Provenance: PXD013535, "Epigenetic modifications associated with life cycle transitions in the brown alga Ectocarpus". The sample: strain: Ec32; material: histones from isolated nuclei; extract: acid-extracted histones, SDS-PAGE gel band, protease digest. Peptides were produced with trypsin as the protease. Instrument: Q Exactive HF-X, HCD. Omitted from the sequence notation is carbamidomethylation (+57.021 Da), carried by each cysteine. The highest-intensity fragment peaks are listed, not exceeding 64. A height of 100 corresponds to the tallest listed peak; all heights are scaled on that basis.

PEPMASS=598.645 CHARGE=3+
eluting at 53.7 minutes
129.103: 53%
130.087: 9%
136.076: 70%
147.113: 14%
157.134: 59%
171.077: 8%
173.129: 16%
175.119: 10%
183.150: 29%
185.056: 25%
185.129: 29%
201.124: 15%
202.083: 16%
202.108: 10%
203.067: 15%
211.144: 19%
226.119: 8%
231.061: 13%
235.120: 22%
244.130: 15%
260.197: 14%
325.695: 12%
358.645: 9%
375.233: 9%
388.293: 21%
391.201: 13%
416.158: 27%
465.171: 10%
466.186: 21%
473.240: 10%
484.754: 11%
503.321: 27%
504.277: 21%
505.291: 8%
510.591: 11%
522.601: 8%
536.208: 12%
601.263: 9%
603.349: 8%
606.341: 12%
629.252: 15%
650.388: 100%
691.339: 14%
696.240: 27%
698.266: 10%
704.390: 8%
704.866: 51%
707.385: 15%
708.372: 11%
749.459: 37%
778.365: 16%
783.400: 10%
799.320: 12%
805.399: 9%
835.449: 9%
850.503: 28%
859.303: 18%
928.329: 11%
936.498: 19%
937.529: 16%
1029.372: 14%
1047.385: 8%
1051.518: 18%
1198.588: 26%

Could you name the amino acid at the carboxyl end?
Lysine (K)

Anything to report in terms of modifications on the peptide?
Nope.

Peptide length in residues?
Number of residues: 16.

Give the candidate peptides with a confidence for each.
ALSNPLFDTQTTAMRK [very strong, 99%]

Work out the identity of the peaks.
a2 157.134
y1-H2O 129.103
y12++ 704.866
b2 185.129
y10 1198.588
y8 936.498
y9 1051.518
y6 707.385
y1 147.113
y5 606.341
int(PLFD) 473.240
y7 835.449
y1-NH3 130.087
y14++ 805.399
y4 505.291

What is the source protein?
Superoxide dismutase (Esi_0056_0049, D8LPY1), residues 261 to 276.

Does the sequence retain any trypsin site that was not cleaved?
Yes, 1: after R15.

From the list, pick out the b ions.
b2.

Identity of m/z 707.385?
That's y6 at m/z 707.385, in other words the last 6 residues (TTAMRK), charge 1+.